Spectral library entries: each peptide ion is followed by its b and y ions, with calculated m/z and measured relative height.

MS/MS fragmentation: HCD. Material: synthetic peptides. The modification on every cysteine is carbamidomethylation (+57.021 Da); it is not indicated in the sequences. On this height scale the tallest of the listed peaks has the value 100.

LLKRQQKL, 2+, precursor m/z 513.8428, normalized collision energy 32
227.175;16% = b2
260.197;16% = y2
400.759;36% = y6 2+
448.295;99% = b7 2+
457.301;100% = y7 2+
511.371;9% = b4
639.430;6% = b5
672.415;20% = y5
767.489;32% = b6
800.510;57% = y6
913.594;19% = y7

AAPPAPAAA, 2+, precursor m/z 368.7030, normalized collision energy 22
143.081;26% = b2
161.092;39% = y2
240.134;7% = b3
329.182;15% = y4
337.187;6% = b4
408.224;17% = b5
497.272;4% = y6
505.277;100% = b6
576.314;66% = b7
594.325;55% = y7
647.351;33% = b8

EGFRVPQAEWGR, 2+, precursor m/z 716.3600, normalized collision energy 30
175.119;9% = y1
232.140;1% = y2
418.220;32% = y3
422.209;4% = y7 2+
490.241;13% = b4
507.754;1% = b9 2+
547.262;1% = y4
589.309;7% = b5
618.299;2% = y5
623.328;2% = y10 2+
629.304;1% = b11 2+
651.839;100% = y11 2+
814.421;2% = b7
843.411;51% = y7
885.458;6% = b8
942.479;14% = y8
1014.500;37% = b9
1257.601;7% = b11